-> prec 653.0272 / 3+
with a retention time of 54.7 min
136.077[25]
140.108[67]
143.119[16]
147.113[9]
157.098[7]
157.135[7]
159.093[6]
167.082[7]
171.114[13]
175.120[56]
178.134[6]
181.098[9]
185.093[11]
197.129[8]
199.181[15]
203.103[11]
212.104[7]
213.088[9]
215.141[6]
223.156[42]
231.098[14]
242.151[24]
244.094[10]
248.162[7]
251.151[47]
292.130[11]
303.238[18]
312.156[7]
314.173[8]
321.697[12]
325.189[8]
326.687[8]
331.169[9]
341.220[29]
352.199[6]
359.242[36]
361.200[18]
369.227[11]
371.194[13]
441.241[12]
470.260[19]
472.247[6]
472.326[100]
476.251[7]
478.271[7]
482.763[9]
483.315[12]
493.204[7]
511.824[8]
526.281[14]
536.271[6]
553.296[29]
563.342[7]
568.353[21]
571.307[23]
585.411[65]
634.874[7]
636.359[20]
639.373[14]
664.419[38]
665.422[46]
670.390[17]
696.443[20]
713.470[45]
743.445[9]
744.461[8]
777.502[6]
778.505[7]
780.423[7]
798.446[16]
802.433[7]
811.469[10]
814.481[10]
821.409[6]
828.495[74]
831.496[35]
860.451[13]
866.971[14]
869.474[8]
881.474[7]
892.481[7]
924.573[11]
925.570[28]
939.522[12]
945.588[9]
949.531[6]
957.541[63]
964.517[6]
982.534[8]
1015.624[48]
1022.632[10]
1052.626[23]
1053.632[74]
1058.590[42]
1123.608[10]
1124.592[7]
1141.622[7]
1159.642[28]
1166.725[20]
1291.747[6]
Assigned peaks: y1 +R at 175.120, y2 +K[Propionyl] at 359.242, y3 +L at 472.326, y4 +I at 585.411, y5 +Q at 713.470, y6 +D at 828.495, y7 +E at 957.541, y8 +T at 1058.590, y9 +T at 1159.642, b2 +VG at 157.098, b3 +K[Propionyl] at 341.220, b3 2+ at 171.114, b4 +E at 470.260, b5 +T at 571.307, b7 +VQ at 798.446, y5-NH3 at 696.443, y6-NH3 at 811.469, y7-H2O at 939.522, y9-H2O at 1141.622, y14-NH3 2+ at 892.481, b5-H2O at 553.296, b6-H2O 2+ at 326.687, b7-H2O at 780.423, b8-H2O at 881.474, b8-H2O 2+ at 441.241, b9-H2O at 982.534, int TT-H2O at 185.093, int TT at 203.103, int ET-H2O at 213.088, int ET at 231.098, int GK[Propionyl] at 242.151, int DQ at 244.094, int K[Propionyl]E at 314.173, int GK[Propionyl]E at 371.194
Proposed sequence: VGK[Propionyl]ETVQTTEDQILK[Propionyl]R 90%
Modified residues: propionylation on K3 and propionylation on K15
Molecular formula: C84H145N23O30
Source protein: Vinculin (VCL, P18206)
Location: 57-72
Measured neutral mass: 1956.060 Da

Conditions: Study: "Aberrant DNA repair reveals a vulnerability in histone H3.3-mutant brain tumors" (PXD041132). Species sampled: Homo sapiens. The sample: strain: U2OS; material: cells (histone gel bands from total extract). Peptides were generated by digestion with trypsin. Instrument: Q Exactive HF, HCD.